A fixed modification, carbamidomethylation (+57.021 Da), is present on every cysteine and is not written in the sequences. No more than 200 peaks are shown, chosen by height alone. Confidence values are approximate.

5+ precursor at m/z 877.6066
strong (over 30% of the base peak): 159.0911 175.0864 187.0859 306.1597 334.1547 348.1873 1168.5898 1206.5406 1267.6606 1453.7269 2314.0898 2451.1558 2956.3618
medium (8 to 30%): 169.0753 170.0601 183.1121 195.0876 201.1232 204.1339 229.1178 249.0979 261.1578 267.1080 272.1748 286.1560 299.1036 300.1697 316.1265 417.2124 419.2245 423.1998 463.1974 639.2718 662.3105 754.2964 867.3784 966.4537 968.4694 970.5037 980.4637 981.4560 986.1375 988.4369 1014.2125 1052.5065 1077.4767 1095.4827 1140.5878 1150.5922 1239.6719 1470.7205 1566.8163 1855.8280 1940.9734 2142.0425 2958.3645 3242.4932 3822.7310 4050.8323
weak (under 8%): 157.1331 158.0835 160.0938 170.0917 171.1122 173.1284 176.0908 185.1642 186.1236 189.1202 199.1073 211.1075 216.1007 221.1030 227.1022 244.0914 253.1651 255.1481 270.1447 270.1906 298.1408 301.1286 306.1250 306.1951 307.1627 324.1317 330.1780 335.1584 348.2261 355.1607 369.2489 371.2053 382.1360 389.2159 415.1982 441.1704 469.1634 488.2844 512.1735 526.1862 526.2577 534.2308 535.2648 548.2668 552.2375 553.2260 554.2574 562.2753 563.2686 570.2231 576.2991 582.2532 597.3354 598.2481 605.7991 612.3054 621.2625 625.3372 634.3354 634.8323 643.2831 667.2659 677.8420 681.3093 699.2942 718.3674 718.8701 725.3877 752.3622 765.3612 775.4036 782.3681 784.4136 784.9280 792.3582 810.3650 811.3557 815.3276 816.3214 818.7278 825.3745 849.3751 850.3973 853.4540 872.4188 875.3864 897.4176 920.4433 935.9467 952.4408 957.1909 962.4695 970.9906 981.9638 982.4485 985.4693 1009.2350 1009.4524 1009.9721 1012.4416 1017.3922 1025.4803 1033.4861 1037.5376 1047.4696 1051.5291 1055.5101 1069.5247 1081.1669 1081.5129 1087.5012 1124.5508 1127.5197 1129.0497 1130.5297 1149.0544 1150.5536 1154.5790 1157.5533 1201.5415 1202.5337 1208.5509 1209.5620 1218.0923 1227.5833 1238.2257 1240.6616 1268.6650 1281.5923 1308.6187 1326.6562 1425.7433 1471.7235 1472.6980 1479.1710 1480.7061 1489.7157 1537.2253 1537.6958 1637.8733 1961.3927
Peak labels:
- y2+ +GK, 204.1339
- y3+ +G, 261.1578
- y4+ +S, 348.1873
- y5+ +A, 419.2245
- y6+ +E, 548.2668
- y7+ +N, 662.3105
- y8+ +Y, 825.3745
- y9+ +Y, 988.4369
- y10+ +V, 1087.5012
- y11+ +N, 1201.5415
- y13+ +RI, 1470.7205
- y17++, 970.5037
- y19+ +SD, 2142.0425
- y20++ +D, 1129.0497
- y21+ +G, 2314.0898
- y21++, 1157.5533
- y22+ +H, 2451.1558
- y27+, 2956.3618
- y27+++, 986.1375
- y30+++ +GID, 1081.1669
- y35+, 3822.7310
- y36++ +V, 1961.3927
- y37+ +E, 4050.8323
- b2+ +FW, 334.1547
- b3+ +E, 463.1974
- y2-H2O+, 186.1236
- y4-H2O+, 330.1780
- a2+, 306.1597
- internal-GI, 171.1122
- internal-IS-CO, 173.1284
- internal-IS-H2O, 183.1121
- internal-HG, 195.0876
- internal-PT, 199.1073
- internal-IS, 201.1232
- internal-EV-H2O, 211.1075
- internal-EV, 229.1178
- internal-NE, 244.0914
- internal-EH-H2O, 249.0979
- internal-EH, 267.1080
- internal-RI, 270.1906
- internal-YH, 301.1286
- internal-WE, 316.1265
- internal-EHG, 324.1317
- internal-DEH, 382.1360
- internal-WEV, 415.1982
- internal-HGID, 423.1998
- internal-YYNE, 570.2231
- internal-PTGSYH, 643.2831
- imm(W), 159.0911
- imm(W) 13C, 160.0938
- a2+ 13C, 307.1627
- b2+ 13C, 335.1584
- y13+ 13C, 1471.7235
Best hit: FWEVISDEHGIDPTGSYHGDSDLQLDRINVYYNEASGGK [0.90]
Mods: none
Explained intensity: 45%
Measured neutral mass: 4382.997 Da
Residues the ladder does not order: F1-W2, I5-H9, G10-D12, P13-Y17, S21-D22, L23-D26, R27-I28, G38-K39

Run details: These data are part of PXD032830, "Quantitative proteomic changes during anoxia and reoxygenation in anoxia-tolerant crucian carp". Sample conditions: organism: Carassius carassius. Digestion: trypsin. Measurements were performed with Q Exactive as the instrument.